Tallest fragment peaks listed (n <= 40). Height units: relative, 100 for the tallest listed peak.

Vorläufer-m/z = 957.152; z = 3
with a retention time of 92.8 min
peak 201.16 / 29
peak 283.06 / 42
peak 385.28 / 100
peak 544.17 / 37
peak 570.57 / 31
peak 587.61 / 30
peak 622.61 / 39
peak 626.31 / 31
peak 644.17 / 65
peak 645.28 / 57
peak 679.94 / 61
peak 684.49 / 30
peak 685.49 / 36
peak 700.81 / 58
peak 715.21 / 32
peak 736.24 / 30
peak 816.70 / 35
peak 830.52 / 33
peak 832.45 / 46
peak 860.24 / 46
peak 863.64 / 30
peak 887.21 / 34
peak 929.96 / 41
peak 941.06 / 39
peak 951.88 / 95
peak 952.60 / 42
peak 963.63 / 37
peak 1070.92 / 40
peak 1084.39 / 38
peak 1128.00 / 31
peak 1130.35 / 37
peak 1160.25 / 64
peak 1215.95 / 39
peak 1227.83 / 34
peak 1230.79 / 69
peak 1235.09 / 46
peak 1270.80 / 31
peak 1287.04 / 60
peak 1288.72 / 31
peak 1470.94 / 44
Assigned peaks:
| m/z | ion |
|---|---|
| 385.28 | y3 |
| 570.57 | y5 |
| 684.49 | y6 |
| 544.17 | y9++ |
| 1215.95 | y10 |
| 587.61 | b5 or b10++ |
| 644.17 | b11++ or y11++ |
| 700.81 | y12++ or b12++ |
| 736.24 | y13++ or b13++ |
| 1287.04 | y11 or b11 |
| 1470.94 | y13 or b13 |
What it could be:
- IADRMEDNLDLIALAETWDNGKPIR	90%
Mods: none
Chemical formula: C124H201N35O41S
Calculated mass: 2868.4440 Da
Share of listed intensity explained: 30%
Bond coverage: 5 of 24
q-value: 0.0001

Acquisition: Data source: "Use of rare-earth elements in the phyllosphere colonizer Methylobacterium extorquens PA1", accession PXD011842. The sample comes from Methylorubrum extorquens PA1. Sample conditions: strain: PA1; material: bacterial cells. The peptides result from digestion with trypsin. Which instrument and fragmentation? Orbitrap Fusion and HCD. Fragments were measured at unit resolution, so match them within 0.5 m/z.